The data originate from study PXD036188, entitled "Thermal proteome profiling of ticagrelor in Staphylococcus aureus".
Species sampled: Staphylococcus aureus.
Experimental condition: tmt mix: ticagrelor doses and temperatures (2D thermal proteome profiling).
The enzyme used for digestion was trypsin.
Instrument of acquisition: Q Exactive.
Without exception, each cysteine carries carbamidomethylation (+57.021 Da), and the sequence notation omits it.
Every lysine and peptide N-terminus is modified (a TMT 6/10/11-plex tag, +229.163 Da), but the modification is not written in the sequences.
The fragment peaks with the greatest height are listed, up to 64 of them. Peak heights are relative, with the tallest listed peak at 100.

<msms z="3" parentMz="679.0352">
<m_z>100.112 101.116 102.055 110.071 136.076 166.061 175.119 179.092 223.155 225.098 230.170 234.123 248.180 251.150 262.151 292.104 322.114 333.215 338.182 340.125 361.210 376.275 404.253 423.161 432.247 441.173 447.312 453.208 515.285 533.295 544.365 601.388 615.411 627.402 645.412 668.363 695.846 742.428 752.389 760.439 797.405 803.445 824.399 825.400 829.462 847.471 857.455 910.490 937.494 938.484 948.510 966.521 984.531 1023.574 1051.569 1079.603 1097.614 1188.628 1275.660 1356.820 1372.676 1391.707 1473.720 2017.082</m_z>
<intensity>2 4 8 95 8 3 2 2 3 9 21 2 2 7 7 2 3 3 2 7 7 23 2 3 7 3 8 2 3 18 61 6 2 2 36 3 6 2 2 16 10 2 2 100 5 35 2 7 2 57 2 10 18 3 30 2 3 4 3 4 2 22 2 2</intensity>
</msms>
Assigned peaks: E immonium (102.055), H immonium (110.071), Y immonium (136.076), int. LH-CO (223.155), int. HS (225.098), intact tag (230.170), int. LH (251.150), int. HSD-H2O (322.114), a1 (333.215), int. LHS (338.182), int. HSD (340.125), b1 (361.210), y1 (376.275), a2 (404.253), b2 (432.247), int. HSDT (441.173), y2 (447.312), int. LHSD (453.208), b3-H2O (515.285), b3 (533.295), y3 (544.365), y4-H2O (627.402), y4 (645.412), b10++ (695.846), y5-H2O (742.428), y5 (760.439), a5 (797.405), b5 (825.400), y6-H2O (829.462), y6 (847.471), a6 (910.490), b6 (938.484), y7-H2O (966.521), y7 (984.531), a7 (1023.574), b7 (1051.569), y8-H2O (1079.603), y8 (1097.614), b8 (1188.628), b9 (1275.660), b10-H2O (1372.676), b11-H2O (1473.720)
ID: MATYEILHSDTPAK, 99%
Modified residues: only the fixed ones
Molecular formula: C85[13C]8H149N19[15N]2O27S
Monoisotopic mass: 2034.0862 Da
Error: -1.2 ppm
Matched intensity: 89%
Cleavages seen: 12 of 13
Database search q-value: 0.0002
Taxon: Staphylococcus aureus
Measured neutral mass: 2034.084 Da
Order not shown by the fragments: Y4-E5